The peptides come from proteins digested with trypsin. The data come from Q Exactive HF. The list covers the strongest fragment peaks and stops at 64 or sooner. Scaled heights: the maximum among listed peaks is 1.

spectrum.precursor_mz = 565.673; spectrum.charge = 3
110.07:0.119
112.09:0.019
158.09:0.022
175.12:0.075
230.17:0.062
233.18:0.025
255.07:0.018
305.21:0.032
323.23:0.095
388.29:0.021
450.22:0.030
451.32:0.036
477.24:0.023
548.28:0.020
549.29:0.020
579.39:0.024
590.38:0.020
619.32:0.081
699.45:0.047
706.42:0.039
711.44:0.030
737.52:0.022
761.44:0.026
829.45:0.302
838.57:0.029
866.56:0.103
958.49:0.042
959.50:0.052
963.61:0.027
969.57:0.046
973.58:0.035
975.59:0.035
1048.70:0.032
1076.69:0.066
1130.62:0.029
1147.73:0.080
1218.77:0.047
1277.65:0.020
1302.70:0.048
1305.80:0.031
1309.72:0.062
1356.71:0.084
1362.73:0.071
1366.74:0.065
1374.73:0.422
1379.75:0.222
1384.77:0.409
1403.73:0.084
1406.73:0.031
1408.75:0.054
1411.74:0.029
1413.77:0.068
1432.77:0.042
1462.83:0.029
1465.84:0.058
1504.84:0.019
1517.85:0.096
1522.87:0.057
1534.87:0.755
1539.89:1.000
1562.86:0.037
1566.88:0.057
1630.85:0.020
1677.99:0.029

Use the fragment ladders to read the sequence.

The 3+ precursor ion, m/z 565.673, has neutral mass 1693.997 Da.

y ladder (C-terminus first), start = water + proton (19.018):
y1 175.12: +156.10 = R
y ion 477.24: +302.12 = an open gap
y ion 548.28: +71.04 = A
y ion 619.32: +71.04 = A
y ion 829.45: +210.13 = possibly L/I + P (order not shown)
y ion 958.49: +129.04 = E
What is left from the last y ion to MH+: 736.51 = K(+304.21) with the terminal +304.21

Start at 1.007 (a proton) and follow the b series from the N-terminus:
b1 737.52: +736.51 = K(+304.21) with the terminal +304.21
b2 866.56: +129.04 = E
b3 963.61: +97.05 = P
b4 1076.69: +113.08 = L/I
b5 1147.73: +71.04 = A
b6 1218.77: +71.04 = A
b7 1305.80: +87.03 = S
Interval from the last b ion to the full peptide (MH+ less H2O): 371.19 = an open gap

b 1305.80 plus y 175.12 differs from the neutral mass plus two protons by 215.09 = possibly N + T, or Q + S (order not shown)

Sequence with mass gaps: [+304.2071]-K[+304.2071]EPLAAS{215.09}R. Read L as L or I.

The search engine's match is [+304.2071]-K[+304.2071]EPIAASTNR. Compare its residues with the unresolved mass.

215.09: TN, 215.091 by calculation
The peptide's calculated mass is 1693.997 Da.

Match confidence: 99%
Explained peaks:
- immonium R-NH3, 112.09
- y(1)-NH3, 158.09
- y(1), 175.12
- cleaved tag, 305.21
- y(4), 477.24
- y(5), 548.28
- y(6), 619.32
- b(1), 737.52
- y(8), 829.45
- a(2), 838.57
- b(2), 866.56
- y(9), 958.49
- b(3), 963.61
- a(4), 1048.70
- b(4), 1076.69
- b(5), 1147.73
- b(6), 1218.77
- b(7), 1305.80